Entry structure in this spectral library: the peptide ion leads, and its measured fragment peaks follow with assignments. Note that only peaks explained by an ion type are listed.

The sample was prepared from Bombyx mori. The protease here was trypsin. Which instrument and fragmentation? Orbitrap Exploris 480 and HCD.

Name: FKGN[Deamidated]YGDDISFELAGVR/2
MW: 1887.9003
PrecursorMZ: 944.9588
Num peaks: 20
175.120 65 y1
242.152 11 int LAG
276.173 44 b2
301.155 15 int KGN[Deamidated]
331.210 14 y3
333.195 15 b3
402.255 11 y4
448.223 42 b4
515.337 17 y5
791.453 14 y7
871.431 29 y16²⁺
878.484 52 y8
991.569 38 y9
1106.596 32 y10
1221.619 15 y11
1278.643 81 y12
1441.708 78 y13
1556.738 31 y14
1613.760 100 y15
1615.725 10 b15
Conf.: near certain

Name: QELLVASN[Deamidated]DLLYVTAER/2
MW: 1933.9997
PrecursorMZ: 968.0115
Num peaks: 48
158.094 3 y1-NH3
171.114 3 int VA
175.120 32 y1
185.166 6 int LV-CO
199.182 6 int LL-CO
201.125 3 int VT
213.161 5 int LV
215.140 3 int EL-CO
227.177 9 int LL
230.115 18 a2
240.100 17 b2-H2O
241.082 9 b2-NH3
243.136 7 int EL
258.110 61 b2
304.165 3 y2
343.199 3 a3
353.185 24 b3-H2O
354.168 30 b3-NH3
356.220 7 int ELL
371.195 70 b3
375.202 6 y3
455.292 3 int ELLV
456.286 5 a4
466.269 20 b4-H2O
467.255 23 b4-NH3
476.250 14 y4
484.281 23 b4
555.355 3 a5
565.339 7 b5-H2O
566.326 8 b5-NH3
575.320 10 y5
583.352 5 b5
738.384 13 y6
851.470 8 y7
959.007 6 precursor-H2O²⁺
959.508 8 precursor-NH3²⁺
964.554 24 y8
1079.583 35 y9
1176.602 3 y10-H2O
1194.610 36 y10
1263.627 3 y11-H2O
1281.642 66 y11
1334.670 6 y12-H2O
1352.681 100 y12
1433.745 3 y13-H2O
1451.750 53 y13
1564.832 21 y14
1677.933 8 y15
Conf.: near certain